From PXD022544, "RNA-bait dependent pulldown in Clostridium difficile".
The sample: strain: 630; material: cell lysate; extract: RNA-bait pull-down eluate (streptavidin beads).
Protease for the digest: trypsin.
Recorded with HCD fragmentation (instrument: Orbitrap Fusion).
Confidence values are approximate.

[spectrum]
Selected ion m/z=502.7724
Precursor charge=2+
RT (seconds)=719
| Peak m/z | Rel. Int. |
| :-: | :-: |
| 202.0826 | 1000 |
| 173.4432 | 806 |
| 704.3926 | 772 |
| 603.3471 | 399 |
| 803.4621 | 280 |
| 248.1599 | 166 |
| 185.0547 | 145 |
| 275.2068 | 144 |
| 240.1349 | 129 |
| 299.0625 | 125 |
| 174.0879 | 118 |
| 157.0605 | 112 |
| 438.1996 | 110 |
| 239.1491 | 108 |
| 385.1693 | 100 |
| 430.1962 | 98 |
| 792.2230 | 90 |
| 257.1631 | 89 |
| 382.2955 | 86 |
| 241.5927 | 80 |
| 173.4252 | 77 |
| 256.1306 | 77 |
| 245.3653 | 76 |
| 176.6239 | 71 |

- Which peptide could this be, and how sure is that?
  SNVTAEQKK (0.99)

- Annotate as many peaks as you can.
  174.09	a2
185.05	b2-NH3
202.08	b2
257.16	int. QK
275.21	y2
385.17	b4-NH3
430.20	int. TAEQ
603.35	y5
704.39	y6
803.46	y7

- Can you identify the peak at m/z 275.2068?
  m/z 275.2068 = y2; the last 2 residues (KK), charge 1+.